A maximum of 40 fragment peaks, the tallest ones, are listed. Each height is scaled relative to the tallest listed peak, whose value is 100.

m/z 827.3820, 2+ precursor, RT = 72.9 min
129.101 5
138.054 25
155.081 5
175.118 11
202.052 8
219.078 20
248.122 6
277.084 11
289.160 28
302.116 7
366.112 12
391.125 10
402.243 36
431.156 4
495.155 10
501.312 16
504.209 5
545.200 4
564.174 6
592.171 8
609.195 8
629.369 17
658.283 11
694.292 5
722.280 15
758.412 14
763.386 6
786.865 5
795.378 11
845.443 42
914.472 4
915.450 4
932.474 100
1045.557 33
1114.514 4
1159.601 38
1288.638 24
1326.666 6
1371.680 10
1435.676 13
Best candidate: AM(ox)M(ox)ENLSSEQVINR
Chance of being right: 0.99
Modifications: oxidation on M2 and oxidation on M3 | Precursor error: -0.2 ppm | Matched intensity: 87% | Bond coverage: 12 of 13 | From protein: DNA-directed RNA polymerase subunit beta' (rpoC, Q9KV29) | Protein positions: 696-709 | Protein's organism: Vibrio cholerae
Labelled peaks: {"155.081": "b2-CH4SO", "175.118": "y1", "219.078": "b2", "277.084": "internal M(ox)E", "289.160": "y2", "302.116": "b3-CH4SO", "366.112": "b3", "391.125": "internal M(ox)EN", "402.243": "y3", "431.156": "b4-CH4SO", "495.155": "b4", "501.312": "y4", "504.209": "internal M(ox)ENL", "545.200": "b5-CH4SO", "592.171": "b5-NH3", "609.195": "b5", "629.369": "y5", "658.283": "b6-CH4SO", "722.280": "b6", "758.412": "y6", "795.378": "precursor-CH4SO^2+", "845.443": "y7", "914.472": "y8-H2O", "915.450": "y8-NH3", "932.474": "y8", "1045.557": "y9", "1159.601": "y10", "1288.638": "y11", "1371.680": "y12-CH4SO", "1435.676": "y12"}

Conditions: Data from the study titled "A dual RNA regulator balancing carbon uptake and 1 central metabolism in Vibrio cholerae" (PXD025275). The sample derives from Vibrio cholerae O1 biovar El Tor str. N16961. Sample conditions: material: cell lysate immunoprecipitate; genotype: wild type with SPA-tagged vcdP over-expression plasmid; treatment: anti-FLAG pull-down; medium: LB; time: mid-log phase. Proteolysis was carried out with trypsin. Spectra from Q Exactive Plus, fragmentation method HCD.